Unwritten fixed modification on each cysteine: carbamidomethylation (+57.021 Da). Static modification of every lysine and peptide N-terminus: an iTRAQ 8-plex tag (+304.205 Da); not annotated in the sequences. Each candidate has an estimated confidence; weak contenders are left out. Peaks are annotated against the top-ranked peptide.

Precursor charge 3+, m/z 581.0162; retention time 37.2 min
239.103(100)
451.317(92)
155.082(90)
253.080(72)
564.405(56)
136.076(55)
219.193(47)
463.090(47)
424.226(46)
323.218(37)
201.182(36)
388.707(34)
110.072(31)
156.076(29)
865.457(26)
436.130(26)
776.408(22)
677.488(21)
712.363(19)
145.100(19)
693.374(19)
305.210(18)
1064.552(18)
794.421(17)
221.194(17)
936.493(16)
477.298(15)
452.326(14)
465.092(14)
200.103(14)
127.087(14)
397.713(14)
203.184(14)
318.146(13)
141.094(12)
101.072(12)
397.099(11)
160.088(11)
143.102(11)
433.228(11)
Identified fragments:
  451.317 y1 +K
  564.405 y2 +L
  677.488 y3 +L
  477.298 b2 +TA
  693.374 b4 +SE
  794.421 b5 +T
  865.457 b6 +A
  936.493 b7 +A
  1064.552 b8 +Q
  776.408 b5-18
  101.072 Imm-Q
Peptide: TASETAAQLLK - 0.99
Elemental formula: C62[13C]14H133N19[15N]2O24 | Mass error: +1.4 ppm | Measured neutral mass: 1740.027 Da

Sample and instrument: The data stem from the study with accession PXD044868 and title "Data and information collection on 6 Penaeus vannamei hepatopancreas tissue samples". The sample was prepared from Penaeus vannamei. Conditions of this sample: material: hepatopancreas; treatment: white spot syndrome virus infection; time: 12 h post infection. The proteins were cleaved with trypsin. The peptides were measured on Q Exactive HF.